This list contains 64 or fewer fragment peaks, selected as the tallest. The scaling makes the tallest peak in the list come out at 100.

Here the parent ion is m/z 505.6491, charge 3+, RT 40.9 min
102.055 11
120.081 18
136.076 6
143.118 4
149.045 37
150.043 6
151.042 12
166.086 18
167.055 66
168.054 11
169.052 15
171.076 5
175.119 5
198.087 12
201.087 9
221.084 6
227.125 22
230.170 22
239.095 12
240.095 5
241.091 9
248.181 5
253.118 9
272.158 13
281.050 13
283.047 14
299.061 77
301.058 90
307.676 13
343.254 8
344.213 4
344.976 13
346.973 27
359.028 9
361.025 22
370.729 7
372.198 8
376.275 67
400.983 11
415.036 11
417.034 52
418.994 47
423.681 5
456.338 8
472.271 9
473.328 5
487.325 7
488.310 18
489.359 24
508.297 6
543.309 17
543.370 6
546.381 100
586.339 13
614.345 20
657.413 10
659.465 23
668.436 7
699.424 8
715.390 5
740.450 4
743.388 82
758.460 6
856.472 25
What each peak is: imm E = 102.055, tag ion = 230.170, b1 = 344.213, y1 = 376.275, b2 = 472.271, y2 = 489.359, b3 = 543.309, y3 = 546.381, b4 = 614.345, y4 = 659.465, a5 = 715.390, b5 = 743.388, b6 = 856.472
Shortlist:
1) (tmt)-NQAAEILGIK(tmt) (99%)
Modifications: a TMT 6/10/11-plex tag on the N-terminus and a TMT 6/10/11-plex tag on K10
Matched intensity: 33%
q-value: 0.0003
Protein match: AAA family ATPase (DQK91_09810, A0A6P1ZH46)
Location: 311-320
Neutral mass: 1513.925 Da

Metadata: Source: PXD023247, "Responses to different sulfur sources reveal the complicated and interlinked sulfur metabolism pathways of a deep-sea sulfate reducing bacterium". Species: Oceanidesulfovibrio marinus. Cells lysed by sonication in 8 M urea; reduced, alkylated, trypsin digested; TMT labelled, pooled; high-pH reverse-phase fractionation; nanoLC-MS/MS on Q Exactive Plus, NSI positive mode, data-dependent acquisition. Recorded for this sample: run type: fraction series; strain: CS1; material: cells. Digestion was done with trypsin. Spectra from Q Exactive Plus, fragmentation method HCD.